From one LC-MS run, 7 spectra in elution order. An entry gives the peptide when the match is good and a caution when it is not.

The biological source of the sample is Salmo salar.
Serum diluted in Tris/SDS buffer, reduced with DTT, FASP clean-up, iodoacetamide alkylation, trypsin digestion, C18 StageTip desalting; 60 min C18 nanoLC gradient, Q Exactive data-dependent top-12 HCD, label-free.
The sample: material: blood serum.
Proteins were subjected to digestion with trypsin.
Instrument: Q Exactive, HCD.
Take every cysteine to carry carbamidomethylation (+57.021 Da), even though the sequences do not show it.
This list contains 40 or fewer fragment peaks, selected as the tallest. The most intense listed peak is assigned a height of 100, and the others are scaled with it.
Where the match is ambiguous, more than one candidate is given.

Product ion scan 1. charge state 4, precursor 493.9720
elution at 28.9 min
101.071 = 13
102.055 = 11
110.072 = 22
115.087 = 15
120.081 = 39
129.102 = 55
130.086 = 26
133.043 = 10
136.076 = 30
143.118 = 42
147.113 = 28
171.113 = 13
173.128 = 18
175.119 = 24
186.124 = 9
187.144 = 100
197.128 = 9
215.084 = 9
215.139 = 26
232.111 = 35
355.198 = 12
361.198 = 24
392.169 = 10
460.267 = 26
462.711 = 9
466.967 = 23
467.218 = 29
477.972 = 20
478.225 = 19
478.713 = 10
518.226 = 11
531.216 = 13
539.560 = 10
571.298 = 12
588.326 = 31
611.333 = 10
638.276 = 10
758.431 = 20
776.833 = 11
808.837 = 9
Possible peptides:
* TLAAPYAEEYKEQM[+15.9949]FK with a calcium ion in place of two protons (+37.947 Da); the site is not settled	35%
Peak identities: imm. Q at 101.071; imm. E at 102.055; imm. F at 120.081; y1-H2O at 129.102; y1-NH3 at 130.086; imm. Y at 136.076; y1 at 147.113; a2 at 187.144; b2-H2O at 197.128; b2 at 215.139; parent-CH4SO⁴⁺ at 477.972; parent-CH4SO⁴⁺ iso1 at 478.225; y12³⁺ at 539.560; b11²⁺ at 638.276; y12-CH4SO²⁺ at 776.833; y12²⁺ at 808.837

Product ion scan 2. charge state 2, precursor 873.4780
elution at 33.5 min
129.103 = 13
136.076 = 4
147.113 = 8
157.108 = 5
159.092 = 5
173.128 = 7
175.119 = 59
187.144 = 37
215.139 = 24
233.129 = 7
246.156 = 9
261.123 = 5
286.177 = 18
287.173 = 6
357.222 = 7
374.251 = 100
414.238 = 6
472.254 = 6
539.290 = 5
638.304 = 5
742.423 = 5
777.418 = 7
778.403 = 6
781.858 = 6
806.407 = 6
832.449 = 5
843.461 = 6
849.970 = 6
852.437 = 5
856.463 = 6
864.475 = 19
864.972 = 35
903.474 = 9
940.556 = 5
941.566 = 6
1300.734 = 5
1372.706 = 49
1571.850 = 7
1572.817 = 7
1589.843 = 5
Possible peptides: no confident match

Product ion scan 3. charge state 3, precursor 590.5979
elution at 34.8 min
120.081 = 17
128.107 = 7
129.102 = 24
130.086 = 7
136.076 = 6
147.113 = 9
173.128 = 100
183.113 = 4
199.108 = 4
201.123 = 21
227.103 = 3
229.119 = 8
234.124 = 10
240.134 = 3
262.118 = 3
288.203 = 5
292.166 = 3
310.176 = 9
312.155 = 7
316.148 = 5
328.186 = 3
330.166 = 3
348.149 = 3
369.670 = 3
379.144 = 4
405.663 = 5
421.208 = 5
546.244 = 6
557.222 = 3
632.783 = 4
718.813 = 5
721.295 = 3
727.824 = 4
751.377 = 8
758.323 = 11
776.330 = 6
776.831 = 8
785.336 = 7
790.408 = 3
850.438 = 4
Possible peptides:
* SIDLLDDTEYKEYK + a calcium ion in place of two protons (+37.947 Da) (site open)	40%
Peak identities: y1-H2O at 129.102; y1-NH3 at 130.086; imm. Y at 136.076; y1 at 147.113; a2 at 173.128; b2-H2O at 183.113; b2 at 201.123; internal-ID at 229.119; y2-H2O at 292.166; y2 at 310.176; b3 at 316.148; y3-H2O at 421.208; y8²⁺ at 557.222; y11-H2O²⁺ at 718.813; y11²⁺ at 727.824; y12-H2O²⁺ at 776.330; y12-NH3²⁺ at 776.831; y12²⁺ at 785.336

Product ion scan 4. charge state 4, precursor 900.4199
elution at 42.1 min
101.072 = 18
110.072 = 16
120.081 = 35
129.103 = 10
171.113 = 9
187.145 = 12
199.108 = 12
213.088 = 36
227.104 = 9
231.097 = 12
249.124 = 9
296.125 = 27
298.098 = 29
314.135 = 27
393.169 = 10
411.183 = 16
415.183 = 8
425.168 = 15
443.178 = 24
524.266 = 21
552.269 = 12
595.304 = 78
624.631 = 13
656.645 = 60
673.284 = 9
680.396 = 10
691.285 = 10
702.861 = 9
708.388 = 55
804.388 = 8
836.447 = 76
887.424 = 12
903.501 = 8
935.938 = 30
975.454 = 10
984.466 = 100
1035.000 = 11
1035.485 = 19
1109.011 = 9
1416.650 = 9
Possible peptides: unknown

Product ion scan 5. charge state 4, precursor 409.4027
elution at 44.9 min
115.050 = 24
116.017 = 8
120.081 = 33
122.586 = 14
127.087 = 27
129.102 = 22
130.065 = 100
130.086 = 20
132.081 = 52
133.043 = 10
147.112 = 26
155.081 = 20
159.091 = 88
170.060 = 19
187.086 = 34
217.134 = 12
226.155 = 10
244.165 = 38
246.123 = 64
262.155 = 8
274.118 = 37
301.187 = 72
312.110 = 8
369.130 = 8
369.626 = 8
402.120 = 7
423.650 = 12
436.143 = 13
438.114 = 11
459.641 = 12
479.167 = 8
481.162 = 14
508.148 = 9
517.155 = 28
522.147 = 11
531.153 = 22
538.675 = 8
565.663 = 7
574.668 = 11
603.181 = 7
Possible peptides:
* SWPFCSDDDWGPK with a calcium ion in place of two protons (+37.947 Da); the site is not settled	40%
Peak identities: imm. F at 120.081; y2²⁺ at 122.586; internal-GP-CO at 127.087; y1-H2O at 129.102; y1-NH3 at 130.086; imm. C(cam) at 133.043; y1 at 147.112; internal-GP at 155.081; imm. W at 159.091; y2-H2O at 226.155; y2 at 244.165; a2 at 246.123; b2 at 274.118; y3 at 301.187; y6-H2O²⁺ at 369.130; y6-NH3²⁺ at 369.626; y8²⁺ at 479.167

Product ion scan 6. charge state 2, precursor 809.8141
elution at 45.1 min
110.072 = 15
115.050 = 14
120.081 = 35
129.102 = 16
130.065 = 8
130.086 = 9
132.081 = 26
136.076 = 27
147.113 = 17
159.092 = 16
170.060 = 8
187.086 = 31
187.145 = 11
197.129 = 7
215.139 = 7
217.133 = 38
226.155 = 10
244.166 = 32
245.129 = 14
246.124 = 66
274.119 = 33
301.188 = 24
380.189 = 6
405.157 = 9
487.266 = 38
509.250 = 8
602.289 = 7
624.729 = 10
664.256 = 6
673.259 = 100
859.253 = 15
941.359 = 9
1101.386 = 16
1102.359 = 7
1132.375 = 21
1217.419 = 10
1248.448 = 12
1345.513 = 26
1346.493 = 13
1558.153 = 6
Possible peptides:
* SWPFCSDDDWGPK, carrying a sodium ion in place of a proton (+21.982 Da) at an undetermined site	90%
Peak identities: imm. F at 120.081; y1-H2O at 129.102; y1-NH3 at 130.086; y1 at 147.113; imm. W at 159.092; internal-PF-CO at 217.133; y2-H2O at 226.155; y2 at 244.166; internal-PF at 245.129; a2 at 246.124; b2 at 274.119; y3 at 301.188; internal-PFC at 405.157; y4 at 487.266; y5 at 602.289; y10²⁺ at 624.729; y11-H2O²⁺ at 664.256; y11²⁺ at 673.259; y8 at 941.359; y9 at 1101.386; b9 at 1132.375; y10 at 1248.448; y11 at 1345.513

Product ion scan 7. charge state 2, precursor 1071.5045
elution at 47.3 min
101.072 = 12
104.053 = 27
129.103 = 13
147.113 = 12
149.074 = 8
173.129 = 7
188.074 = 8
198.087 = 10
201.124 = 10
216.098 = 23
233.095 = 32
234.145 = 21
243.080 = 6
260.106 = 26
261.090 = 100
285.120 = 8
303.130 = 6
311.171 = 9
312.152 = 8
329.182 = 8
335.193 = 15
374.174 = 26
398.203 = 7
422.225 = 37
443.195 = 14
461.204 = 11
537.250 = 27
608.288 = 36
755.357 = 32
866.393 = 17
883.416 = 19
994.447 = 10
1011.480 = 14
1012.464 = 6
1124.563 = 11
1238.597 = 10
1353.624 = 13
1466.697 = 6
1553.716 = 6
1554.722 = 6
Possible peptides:
* MQ[+0.9840]LSQSLDNLQQFADSTSK	95%
PTMs: deamidation on Q2
Calculated mass: 2140.9947 Da
Matched intensity: 89%
Bonds covered: 16 of 18
Order not shown by the fragments: M1-Q2, Q5-S6
Peak identities: imm. Q at 101.072; imm. M at 104.053; y1-H2O at 129.103; y1 at 147.113; internal-LS-CO at 173.129; internal-SQ-H2O at 198.087; internal-LS at 201.124; internal-SQ at 216.098; a2 at 233.095; y2 at 234.145; b2-H2O at 243.080; b2 at 261.090; internal-SQS-H2O at 285.120; internal-SQS at 303.130; internal-LSQ-H2O at 311.171; internal-LSQ at 329.182; y3 at 335.193; b3 at 374.174; y4 at 422.225; b4-H2O at 443.195; b4 at 461.204; y5 at 537.250; y6 at 608.288; y7 at 755.357; y8-NH3 at 866.393; y8 at 883.416; y9-NH3 at 994.447; y9 at 1011.480; y10 at 1124.563; y11 at 1238.597; y12 at 1353.624; y13 at 1466.697